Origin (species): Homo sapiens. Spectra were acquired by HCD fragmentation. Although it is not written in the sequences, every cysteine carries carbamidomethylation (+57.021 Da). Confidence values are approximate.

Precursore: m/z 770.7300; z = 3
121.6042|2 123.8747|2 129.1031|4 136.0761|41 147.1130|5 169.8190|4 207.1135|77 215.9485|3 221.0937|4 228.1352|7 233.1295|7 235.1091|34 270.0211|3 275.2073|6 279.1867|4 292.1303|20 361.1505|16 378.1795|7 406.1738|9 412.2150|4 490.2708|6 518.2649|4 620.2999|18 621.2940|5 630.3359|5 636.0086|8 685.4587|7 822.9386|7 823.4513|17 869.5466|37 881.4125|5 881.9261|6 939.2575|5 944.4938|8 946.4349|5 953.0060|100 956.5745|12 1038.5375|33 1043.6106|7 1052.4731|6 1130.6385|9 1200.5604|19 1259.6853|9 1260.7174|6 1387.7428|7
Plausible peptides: {"AYGNPYSGIQESSSPSPLSIKK": "99%"}
Chemical formula: C102H160N26O35
Monoisotopic mass: 2309.1539 Da
Matched intensity: 74%
Protein's organism: Homo sapiens
Precursor neutral mass: 2309.168 Da
Ion assignments: 147.1130 y1, 275.2073 y2, 685.4587 y6, 869.5466 y8, 956.5745 y9, 1043.6106 y10, 1130.6385 y11, 1259.6853 y12, 630.3359 y12++, 1387.7428 y13, 822.9386 y16++, 953.0060 y18++, 1038.5375 y20++, 235.1091 b2, 292.1303 b3, 406.1738 b4, 129.1031 y1-H2O, 944.4938 y18-NH3++, 207.1135 a2, 378.1795 a4, 221.0937 int(YG), 518.2649 int(PYSGI), 136.0761 immonium Y